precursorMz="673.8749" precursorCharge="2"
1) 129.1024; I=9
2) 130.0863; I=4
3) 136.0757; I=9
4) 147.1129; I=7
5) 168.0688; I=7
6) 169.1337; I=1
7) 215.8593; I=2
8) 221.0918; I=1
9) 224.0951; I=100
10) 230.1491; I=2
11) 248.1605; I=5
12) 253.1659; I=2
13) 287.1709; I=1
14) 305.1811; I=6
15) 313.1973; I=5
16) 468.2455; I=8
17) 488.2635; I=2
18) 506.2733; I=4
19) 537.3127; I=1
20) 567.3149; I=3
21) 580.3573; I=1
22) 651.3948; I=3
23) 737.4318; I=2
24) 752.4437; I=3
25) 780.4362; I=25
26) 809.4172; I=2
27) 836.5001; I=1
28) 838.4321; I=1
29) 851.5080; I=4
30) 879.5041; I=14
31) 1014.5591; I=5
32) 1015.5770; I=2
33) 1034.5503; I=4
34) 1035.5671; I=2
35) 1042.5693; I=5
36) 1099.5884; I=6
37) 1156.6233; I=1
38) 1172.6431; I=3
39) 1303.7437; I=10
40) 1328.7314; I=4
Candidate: (carb)-LRPVAAEVYGTK (80%) or something else (20%)
Precursor neutral mass: 1345.735 Da
Marked peaks:
| m/z | ion |
|---|---|
| 129.10 | a1 |
| 130.09 | y1-17 |
| 136.08 | imm(Y) |
| 147.11 | y1 |
| 221.09 | int YG |
| 230.15 | y2-18 |
| 248.16 | y2 |
| 287.17 | y3-18 |
| 305.18 | y3 |
| 313.20 | b2 |
| 468.25 | y4 |
| 567.31 | y5 |
| 580.36 | b5 |
| 651.39 | b6 |
| 752.44 | a7 |
| 780.44 | b7 |
| 838.43 | y8 |
| 851.51 | a8 |
| 879.50 | b8 |
| 1034.55 | y10 |
| 1042.57 | b9 |
| 1099.59 | b10 |
| 1172.64 | y11-18 |

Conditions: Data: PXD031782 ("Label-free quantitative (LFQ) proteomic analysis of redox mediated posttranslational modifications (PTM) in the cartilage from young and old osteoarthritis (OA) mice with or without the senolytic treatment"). Sample source (organism): Mus musculus. Recorded for this sample: strain: C57BL/6; material: knee joint cartilage; health: osteoarthritis (anterior cruciate ligament transection). Digest: trypsin. The instrument was Q Exactive HF.